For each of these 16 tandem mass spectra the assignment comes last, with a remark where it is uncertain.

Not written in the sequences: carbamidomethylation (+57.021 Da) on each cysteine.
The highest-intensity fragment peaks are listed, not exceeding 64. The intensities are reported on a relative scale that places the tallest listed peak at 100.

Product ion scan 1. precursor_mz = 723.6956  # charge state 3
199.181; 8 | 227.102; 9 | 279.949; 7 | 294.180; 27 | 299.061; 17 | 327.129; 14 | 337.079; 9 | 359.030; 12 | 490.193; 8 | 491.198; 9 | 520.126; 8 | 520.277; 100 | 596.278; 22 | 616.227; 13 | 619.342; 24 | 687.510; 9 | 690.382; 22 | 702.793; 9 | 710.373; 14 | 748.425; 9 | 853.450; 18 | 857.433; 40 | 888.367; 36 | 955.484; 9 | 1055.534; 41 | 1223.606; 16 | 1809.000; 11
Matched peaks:
294.18 y2
520.28 y4
619.34 y5
690.38 y6
853.45 y7
1055.53 y9
888.37 b8
227.10 int PE
Top hit: LSDNDTQNIITTYAVPEFK - probable
Formula: C96H149N23O34 | Precursor neutral mass: 2168.065 Da

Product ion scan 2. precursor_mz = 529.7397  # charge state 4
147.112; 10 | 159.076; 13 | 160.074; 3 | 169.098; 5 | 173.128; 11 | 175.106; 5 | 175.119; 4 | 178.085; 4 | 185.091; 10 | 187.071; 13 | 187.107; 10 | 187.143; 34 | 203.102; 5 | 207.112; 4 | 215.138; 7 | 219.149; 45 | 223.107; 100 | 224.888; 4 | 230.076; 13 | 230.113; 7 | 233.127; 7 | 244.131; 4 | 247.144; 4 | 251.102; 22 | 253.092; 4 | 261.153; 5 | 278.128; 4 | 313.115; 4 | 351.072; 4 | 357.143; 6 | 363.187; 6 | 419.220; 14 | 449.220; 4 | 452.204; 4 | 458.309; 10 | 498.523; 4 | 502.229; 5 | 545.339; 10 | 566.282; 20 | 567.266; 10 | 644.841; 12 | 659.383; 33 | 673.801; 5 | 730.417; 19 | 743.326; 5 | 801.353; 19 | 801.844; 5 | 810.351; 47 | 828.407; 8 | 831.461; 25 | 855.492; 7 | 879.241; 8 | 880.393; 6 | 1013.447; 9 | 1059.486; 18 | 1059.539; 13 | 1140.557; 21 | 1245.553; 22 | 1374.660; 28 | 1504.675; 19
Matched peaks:
147.11 y1
363.19 y3
743.33 y7
880.39 y8
1245.55 y11
673.80 y12++
1504.68 y14
502.23 y14+++
810.35 y15++
251.10 b2
801.35 y15-H2O++
801.84 y15-NH3++
223.11 a2
Top hit: SYFVDGTTIHDHGDAHSEK - secure
Formula: C91H130N26O33 | Precursor neutral mass: 2114.930 Da

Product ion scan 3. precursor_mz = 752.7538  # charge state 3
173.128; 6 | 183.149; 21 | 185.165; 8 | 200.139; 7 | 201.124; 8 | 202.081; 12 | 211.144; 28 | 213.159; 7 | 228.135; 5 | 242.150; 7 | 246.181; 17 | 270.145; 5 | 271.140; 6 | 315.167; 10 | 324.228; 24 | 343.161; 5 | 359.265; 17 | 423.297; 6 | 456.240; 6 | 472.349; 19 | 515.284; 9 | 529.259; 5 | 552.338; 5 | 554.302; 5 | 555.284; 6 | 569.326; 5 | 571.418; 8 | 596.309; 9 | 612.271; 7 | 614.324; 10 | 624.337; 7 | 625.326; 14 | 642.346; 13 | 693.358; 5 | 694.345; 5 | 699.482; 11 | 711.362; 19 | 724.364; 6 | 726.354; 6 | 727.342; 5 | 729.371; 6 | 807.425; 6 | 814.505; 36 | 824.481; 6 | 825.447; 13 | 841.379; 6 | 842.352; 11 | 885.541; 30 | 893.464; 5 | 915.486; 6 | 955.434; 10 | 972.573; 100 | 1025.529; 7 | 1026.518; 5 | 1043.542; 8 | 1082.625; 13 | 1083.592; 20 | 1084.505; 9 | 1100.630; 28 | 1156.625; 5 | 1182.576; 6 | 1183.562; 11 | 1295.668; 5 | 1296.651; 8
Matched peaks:
246.18 y2
359.27 y3
472.35 y4
571.42 y5
699.48 y6
814.51 y7
885.54 y8
972.57 y9
1100.63 y10
729.37 b7
1043.54 b10
1156.63 b11
1082.63 y10-H2O
711.36 b7-H2O
1025.53 b10-H2O
1026.52 b10-NH3
173.13 int IS-CO
185.17 int VL-CO
200.14 int NL-CO
201.12 int IS
202.08 int SN
213.16 int VL
228.14 int NL
242.15 int LQ
315.17 int ISN
343.16 int DQV
Top hit: VGTTELQISNLQSADQVLLVK - secure
Formula: C98H170N26O34 | Precursor neutral mass: 2255.240 Da

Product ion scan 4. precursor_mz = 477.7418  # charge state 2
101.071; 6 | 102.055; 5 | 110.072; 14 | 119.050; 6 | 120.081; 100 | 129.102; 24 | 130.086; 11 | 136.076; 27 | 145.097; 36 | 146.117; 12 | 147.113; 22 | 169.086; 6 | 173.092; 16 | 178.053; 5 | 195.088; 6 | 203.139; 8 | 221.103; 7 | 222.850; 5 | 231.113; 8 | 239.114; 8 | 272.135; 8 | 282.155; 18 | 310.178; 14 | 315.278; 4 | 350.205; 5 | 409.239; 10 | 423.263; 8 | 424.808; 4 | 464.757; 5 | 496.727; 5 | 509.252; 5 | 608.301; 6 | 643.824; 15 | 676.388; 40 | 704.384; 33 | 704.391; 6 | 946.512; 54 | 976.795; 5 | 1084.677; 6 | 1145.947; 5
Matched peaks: no assignments
Top hit: unassigned
Precursor neutral mass: 953.469 Da

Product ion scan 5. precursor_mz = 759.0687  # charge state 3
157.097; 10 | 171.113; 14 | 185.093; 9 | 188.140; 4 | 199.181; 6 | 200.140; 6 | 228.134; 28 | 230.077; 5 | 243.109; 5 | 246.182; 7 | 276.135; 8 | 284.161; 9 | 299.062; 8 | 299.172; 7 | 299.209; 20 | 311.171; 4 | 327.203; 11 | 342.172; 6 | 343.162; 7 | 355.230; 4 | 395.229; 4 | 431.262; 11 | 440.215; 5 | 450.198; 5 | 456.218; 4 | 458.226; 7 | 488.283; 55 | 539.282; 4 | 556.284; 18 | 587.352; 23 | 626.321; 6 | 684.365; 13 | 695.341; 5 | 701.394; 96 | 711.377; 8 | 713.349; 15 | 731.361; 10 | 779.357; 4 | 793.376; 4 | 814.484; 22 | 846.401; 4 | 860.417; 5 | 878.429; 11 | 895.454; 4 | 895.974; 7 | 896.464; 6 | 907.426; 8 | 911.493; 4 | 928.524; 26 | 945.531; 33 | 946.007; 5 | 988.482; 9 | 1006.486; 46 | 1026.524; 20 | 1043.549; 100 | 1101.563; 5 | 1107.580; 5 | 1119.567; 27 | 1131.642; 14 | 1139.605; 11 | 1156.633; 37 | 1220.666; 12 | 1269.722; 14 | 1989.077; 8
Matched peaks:
246.18 y2
431.26 y4
488.28 y5
587.35 y6
701.39 y7
814.48 y8
928.52 y9
1043.55 y10
1156.63 y11
1269.72 y12
171.11 b2
228.13 b3
327.20 b4
731.36 b8
878.43 b9
1006.49 b10
1119.57 b11
684.37 y7-NH3
911.49 y9-NH3
1026.52 y10-NH3
1139.61 y11-NH3
539.28 b6-H2O
626.32 b7-H2O
713.35 b8-H2O
860.42 b9-H2O
988.48 b10-H2O
1101.56 b11-H2O
200.14 a3
299.21 a4
157.10 int GV
230.08 int DN
243.11 int GGQ
276.14 int FQ
343.16 int IDN
450.20 int SSFQ
Top hit: VAGVTESSFQLIDNINVGGQVK - secure
Formula: C99H163N27O34 | Precursor neutral mass: 2274.184 Da

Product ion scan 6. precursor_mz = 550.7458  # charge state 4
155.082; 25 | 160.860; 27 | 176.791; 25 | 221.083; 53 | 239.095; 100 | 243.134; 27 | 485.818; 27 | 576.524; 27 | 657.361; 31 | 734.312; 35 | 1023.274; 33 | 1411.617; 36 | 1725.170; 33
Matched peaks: no assignments
Top hit: none found
Precursor neutral mass: 2198.954 Da

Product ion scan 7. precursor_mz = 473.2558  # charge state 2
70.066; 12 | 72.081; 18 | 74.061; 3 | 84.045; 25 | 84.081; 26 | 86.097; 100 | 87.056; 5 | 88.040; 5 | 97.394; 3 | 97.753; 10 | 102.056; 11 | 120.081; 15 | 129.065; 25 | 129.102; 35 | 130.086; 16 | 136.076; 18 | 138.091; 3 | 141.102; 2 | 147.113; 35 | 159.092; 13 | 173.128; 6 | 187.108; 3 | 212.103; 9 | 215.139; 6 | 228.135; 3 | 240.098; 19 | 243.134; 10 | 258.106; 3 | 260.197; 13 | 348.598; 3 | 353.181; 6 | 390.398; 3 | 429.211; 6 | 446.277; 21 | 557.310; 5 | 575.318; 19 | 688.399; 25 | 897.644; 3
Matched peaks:
147.11 y1
260.20 y2
446.28 y3
575.32 y4
688.40 y5
258.11 b2
129.10 y1-H2O
130.09 y1-NH3
557.31 y4-H2O
240.10 b2-H2O
353.18 b3-H2O
102.06 a1
215.14 int LE-CO
243.13 int LE
429.21 int LEW
84.05 imm E-H2O
84.08 imm K-NH3
86.10 imm L/I
159.09 imm W
Top hit: EQLEWLK - probable
Formula: C44H68N10O13 | Precursor neutral mass: 944.497 Da

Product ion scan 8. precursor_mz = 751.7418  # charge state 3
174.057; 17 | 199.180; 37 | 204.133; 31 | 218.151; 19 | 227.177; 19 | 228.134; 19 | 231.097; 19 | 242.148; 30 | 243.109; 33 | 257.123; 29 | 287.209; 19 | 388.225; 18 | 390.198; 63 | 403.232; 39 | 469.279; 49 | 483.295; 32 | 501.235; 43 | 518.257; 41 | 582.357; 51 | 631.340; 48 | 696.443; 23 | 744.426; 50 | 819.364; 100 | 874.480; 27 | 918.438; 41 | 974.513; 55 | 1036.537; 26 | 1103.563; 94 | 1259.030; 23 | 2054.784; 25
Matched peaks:
204.13 y2
390.20 y4
518.26 y5
631.34 y6
744.43 y7
974.51 y9
1103.56 y10
228.13 b3
469.28 b5
582.36 b6
501.24 y5-NH3
199.18 int LL-CO
227.18 int LL
231.10 int ET
242.15 int QL
243.11 int NQ
257.12 int GAQ
Top hit: VGAQLLLNQNVETELLQGEGK - secure
Formula: C97H165N27O34 | Precursor neutral mass: 2252.204 Da

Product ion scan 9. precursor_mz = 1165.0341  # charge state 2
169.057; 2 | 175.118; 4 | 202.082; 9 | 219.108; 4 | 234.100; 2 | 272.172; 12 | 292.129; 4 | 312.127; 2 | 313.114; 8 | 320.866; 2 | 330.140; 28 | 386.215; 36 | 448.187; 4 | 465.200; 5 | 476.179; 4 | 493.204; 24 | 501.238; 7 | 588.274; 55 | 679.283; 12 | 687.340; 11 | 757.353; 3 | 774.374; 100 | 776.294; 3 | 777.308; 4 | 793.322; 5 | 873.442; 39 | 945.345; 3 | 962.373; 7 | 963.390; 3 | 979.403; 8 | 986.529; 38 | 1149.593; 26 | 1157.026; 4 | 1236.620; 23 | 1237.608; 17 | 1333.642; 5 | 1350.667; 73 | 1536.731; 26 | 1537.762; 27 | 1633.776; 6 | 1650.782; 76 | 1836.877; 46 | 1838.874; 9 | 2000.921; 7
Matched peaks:
175.12 y1
272.17 y2
386.22 y3
501.24 y4
588.27 y5
687.34 y6
774.37 y7
873.44 y8
986.53 y9
1149.59 y10
1236.62 y11
1350.67 y12
1536.73 y13
1650.78 y14
1836.88 y15
202.08 b2
330.14 b3
493.20 b4
679.28 b5
793.32 b6
979.40 b7
757.35 y7-NH3
1333.64 y12-NH3
1633.78 y14-NH3
312.13 b3-H2O
313.11 b3-NH3
476.18 b4-NH3
776.29 b6-NH3
962.37 b7-NH3
292.13 int QY
Top hit: SNQYWNWNSYLVSVSDNPR - secure
Formula: C104H145N29O33 | Precursor neutral mass: 2328.054 Da

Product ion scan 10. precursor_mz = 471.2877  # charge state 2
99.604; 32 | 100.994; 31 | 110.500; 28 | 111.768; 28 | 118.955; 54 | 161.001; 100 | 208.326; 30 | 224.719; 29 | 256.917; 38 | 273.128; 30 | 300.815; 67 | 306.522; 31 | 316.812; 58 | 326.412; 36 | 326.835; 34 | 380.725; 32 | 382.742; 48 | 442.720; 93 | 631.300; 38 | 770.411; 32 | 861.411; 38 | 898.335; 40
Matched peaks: no assignments
Top hit: unknown
Precursor neutral mass: 940.561 Da

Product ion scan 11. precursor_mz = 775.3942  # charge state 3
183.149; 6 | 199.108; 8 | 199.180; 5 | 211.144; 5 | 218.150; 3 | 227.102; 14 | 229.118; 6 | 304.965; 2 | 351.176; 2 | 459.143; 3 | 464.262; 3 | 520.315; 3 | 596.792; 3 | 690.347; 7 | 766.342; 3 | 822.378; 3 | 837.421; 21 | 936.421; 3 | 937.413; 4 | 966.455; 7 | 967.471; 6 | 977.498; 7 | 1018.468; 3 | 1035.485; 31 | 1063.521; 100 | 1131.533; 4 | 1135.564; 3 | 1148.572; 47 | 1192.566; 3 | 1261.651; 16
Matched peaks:
218.15 y2
690.35 y6
837.42 y7
966.46 y8
1063.52 y9
459.14 b4
822.38 b7
936.42 b9
1035.49 b10
1148.57 b11
1261.65 b12
1018.47 b10-NH3
1131.53 b11-NH3
183.15 int LP-CO
199.11 int PE-CO
211.14 int LP
227.10 int PE
229.12 int DI
351.18 int HGGV
Top hit: DNNDILHGGVLLPEFAQSWAK - secure
Formula: C105H158N28O32 | Precursor neutral mass: 2323.161 Da

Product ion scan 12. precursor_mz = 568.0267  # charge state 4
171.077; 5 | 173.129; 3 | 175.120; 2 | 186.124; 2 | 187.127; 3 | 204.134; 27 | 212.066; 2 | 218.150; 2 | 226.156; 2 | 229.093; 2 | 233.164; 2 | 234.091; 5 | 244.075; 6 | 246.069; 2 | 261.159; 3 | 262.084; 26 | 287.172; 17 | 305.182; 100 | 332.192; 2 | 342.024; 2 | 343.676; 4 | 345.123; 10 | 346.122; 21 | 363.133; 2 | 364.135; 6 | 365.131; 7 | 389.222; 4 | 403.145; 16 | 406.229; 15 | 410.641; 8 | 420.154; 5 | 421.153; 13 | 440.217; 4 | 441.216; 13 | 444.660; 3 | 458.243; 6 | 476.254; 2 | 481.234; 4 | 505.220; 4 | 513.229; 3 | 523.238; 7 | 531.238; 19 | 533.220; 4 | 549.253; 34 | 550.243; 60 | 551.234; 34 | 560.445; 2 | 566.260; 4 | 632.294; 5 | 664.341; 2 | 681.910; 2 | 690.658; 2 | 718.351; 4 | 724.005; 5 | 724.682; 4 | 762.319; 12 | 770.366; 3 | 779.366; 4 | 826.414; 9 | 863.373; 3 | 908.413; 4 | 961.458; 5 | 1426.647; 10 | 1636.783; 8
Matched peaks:
175.12 y1
961.46 y8
481.23 y8++
632.29 y11++
1426.65 y12
770.37 y13++
1636.78 y14
724.01 y19+++
173.13 a2
Top hit: VTGHHTPLYSTNPKEESTDR - probable
Formula: C96H149N29O35 | Precursor neutral mass: 2268.078 Da

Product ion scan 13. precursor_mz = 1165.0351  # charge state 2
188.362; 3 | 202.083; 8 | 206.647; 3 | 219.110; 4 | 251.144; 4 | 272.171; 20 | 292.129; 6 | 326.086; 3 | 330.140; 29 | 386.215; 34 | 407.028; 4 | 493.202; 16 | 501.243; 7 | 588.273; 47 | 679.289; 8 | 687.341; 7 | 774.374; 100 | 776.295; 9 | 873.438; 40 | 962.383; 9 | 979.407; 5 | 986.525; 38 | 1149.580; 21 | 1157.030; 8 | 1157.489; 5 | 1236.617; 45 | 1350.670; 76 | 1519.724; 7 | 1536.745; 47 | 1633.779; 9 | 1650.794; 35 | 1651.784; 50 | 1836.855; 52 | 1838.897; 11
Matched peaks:
272.17 y2
386.22 y3
501.24 y4
588.27 y5
687.34 y6
774.37 y7
873.44 y8
986.53 y9
1149.58 y10
1236.62 y11
1350.67 y12
1536.75 y13
1650.79 y14
1836.86 y15
202.08 b2
330.14 b3
493.20 b4
679.29 b5
979.41 b7
1519.72 y13-NH3
1633.78 y14-NH3
776.30 b6-NH3
962.38 b7-NH3
292.13 int QY
1651.78 y14 iso1
Top hit: SNQYWNWNSYLVSVSDNPR - secure
Formula: C104H145N29O33 | Precursor neutral mass: 2328.056 Da

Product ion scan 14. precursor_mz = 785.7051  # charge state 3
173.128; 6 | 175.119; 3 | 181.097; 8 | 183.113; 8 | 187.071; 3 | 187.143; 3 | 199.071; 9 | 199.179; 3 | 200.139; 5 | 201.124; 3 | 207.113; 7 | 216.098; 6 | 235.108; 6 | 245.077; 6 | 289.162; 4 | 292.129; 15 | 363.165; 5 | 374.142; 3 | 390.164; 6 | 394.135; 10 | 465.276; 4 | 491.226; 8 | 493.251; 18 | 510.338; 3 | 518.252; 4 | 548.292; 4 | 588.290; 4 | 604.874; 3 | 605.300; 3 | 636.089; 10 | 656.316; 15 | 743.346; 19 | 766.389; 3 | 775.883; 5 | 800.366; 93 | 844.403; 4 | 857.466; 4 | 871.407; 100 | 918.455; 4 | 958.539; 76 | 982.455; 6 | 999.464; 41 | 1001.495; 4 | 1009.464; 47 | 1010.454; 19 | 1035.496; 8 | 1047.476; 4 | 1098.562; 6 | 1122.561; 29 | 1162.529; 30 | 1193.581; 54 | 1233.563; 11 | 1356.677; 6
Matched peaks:
175.12 y1
289.16 y2
493.25 y4
656.32 y5
743.35 y6
800.37 y7
871.41 y8
999.46 y9
1162.53 y10
1233.56 y11
1009.46 b9
1193.58 b11
491.23 y9-H2O++
588.29 b11-H2O++
187.07 int GE
207.11 int AY-CO
216.10 int AGS
235.11 int AY
292.13 int YQ
363.17 int AYQ
390.16 int PYE
Top hit: KPYETFGGEIAYQAGSYGFNR - secure
Formula: C108H151N27O33 | Precursor neutral mass: 2354.093 Da

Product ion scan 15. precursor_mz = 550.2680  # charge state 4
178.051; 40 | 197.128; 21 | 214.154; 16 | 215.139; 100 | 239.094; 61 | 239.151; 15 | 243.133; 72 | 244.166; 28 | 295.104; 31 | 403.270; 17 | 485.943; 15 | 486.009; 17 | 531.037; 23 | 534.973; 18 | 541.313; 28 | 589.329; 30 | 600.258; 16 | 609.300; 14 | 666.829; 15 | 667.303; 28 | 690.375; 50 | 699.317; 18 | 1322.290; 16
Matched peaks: no assignments
Top hit: unidentified
Precursor neutral mass: 2197.043 Da

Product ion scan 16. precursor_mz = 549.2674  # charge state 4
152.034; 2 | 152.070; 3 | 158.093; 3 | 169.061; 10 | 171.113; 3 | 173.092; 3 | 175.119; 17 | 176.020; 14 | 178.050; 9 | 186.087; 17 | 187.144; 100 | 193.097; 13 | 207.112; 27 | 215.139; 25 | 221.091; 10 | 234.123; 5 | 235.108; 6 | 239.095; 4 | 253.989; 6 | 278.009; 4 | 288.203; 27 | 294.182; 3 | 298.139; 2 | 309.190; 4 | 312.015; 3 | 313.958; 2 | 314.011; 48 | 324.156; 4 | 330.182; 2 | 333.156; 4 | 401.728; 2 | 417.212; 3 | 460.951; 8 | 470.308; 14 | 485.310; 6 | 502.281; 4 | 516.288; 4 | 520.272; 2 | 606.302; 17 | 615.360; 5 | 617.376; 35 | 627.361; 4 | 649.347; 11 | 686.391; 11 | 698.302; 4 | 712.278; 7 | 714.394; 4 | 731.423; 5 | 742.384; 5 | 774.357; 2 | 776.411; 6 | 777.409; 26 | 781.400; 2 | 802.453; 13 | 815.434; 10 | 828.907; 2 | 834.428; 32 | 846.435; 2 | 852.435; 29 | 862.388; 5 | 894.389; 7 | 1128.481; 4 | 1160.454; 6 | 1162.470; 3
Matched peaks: no assignments
Top hit: no reliable match
Precursor neutral mass: 2193.040 Da

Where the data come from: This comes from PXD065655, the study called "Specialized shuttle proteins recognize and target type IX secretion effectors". Sample origin: Flavobacterium johnsoniae. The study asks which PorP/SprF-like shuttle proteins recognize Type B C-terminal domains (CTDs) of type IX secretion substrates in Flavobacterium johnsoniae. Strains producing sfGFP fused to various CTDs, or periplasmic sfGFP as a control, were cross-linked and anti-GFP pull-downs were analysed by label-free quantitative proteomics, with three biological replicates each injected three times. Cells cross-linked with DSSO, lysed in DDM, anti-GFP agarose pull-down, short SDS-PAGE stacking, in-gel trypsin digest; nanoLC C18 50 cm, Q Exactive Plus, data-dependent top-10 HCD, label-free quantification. Digestion was done with trypsin. Instrument of acquisition: Q Exactive Plus. Note that fragments of known charge are reported as if singly charged.